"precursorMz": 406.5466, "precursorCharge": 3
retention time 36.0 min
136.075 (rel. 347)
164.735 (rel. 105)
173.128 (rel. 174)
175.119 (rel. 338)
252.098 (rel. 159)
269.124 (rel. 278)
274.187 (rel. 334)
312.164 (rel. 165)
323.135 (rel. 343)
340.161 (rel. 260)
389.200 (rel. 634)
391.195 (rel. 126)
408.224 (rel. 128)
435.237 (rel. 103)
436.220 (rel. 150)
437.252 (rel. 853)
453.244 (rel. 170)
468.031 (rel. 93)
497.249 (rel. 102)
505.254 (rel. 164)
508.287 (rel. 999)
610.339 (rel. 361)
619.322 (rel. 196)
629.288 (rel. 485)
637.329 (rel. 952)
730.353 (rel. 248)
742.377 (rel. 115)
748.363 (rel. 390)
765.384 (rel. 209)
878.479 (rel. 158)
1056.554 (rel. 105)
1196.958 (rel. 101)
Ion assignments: {"y4+": 508.287, "y5+": 637.329, "y3+": 437.252, "y6-NH3+": 748.363, "imm. Y": 136.075, "b4-NH3+": 323.135, "y1+": 175.119, "y2+": 274.187, "b3+": 269.124, "b4+": 340.161, "y6+": 765.384, "y5-H2O+": 619.322, "b5+": 453.244, "a4+": 312.164, "b3-NH3+": 252.098, "y7+": 878.479, "b5-NH3+": 436.220, "b5-H2O+": 435.237}
Proposed sequence: NGPALQEAYVR
Confidence: very strong, 99%
Elemental formula: C53H84N16O17 | Intensity explained: 69% | Bond coverage: 8 of 10 | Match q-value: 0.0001 | Source protein: Drebrin-like protein (Dbnl, Q9JHL4) | Neutral mass: 1216.618 Da | Order not fixed by the main ion series: N1-P3

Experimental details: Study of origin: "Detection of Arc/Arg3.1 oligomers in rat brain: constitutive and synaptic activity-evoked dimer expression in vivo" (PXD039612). organism=Rattus norvegicus. The protease here was trypsin. MS/MS on Orbitrap Exploris 480, fragmentation by HCD.